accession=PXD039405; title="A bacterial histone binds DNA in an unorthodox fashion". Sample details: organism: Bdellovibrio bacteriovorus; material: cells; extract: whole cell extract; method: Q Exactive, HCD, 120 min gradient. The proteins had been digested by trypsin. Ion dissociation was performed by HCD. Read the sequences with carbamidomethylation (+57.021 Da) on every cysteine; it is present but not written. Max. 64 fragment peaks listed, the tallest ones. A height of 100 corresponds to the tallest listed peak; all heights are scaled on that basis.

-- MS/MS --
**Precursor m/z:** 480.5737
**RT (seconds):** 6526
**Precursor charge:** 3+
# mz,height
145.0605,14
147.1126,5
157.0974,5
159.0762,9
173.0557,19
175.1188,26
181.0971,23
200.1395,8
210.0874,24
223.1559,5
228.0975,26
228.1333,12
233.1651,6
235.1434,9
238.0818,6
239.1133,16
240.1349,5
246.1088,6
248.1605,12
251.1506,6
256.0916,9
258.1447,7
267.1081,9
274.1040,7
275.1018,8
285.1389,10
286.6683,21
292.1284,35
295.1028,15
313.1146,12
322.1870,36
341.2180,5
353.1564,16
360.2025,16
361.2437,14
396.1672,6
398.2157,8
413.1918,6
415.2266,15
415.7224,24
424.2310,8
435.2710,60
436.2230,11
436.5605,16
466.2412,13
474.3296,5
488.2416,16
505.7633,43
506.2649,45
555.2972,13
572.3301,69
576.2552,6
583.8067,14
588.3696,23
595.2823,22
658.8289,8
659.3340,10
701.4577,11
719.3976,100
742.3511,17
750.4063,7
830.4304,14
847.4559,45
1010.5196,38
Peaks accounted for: y1 at 175.1188, y2 at 322.1870, y3 at 435.2710, y4 at 572.3301, y4^2+ at 286.6683, y5 at 719.3976, y5^2+ at 360.2025, y6 at 847.4559, y6^2+ at 424.2310, y7 at 1010.5196, y7^2+ at 505.7633, y8^2+ at 555.2972, y9^2+ at 583.8067, b2 at 173.0557, b3 at 274.1040, y6-17 at 830.4304, y6-17^2+ at 415.7224, b3-18 at 256.0916, b4-18 at 313.1146, a2 at 145.0605, a3 at 246.1088, GV internal at 157.0974, GT internal at 159.0762, HI-28 internal at 223.1559, TGV-18 internal at 240.1349, HI internal at 251.1506, TGV internal at 258.1447, YQ internal at 292.1284, FHI internal at 398.2157, QFH internal at 413.1918, YQFH internal at 576.2552, y7^2+ M+1 at 506.2649
Best match: DGTGVYQFHIFR
Chance of being right: 99%
Mods: none | Calculated mass: 1438.6993 Da | Precursor mass error: -0.1 ppm | Matched intensity: 64% | Backbone bonds with an ion: 10 of 11 | Order taken from the database: D1-G2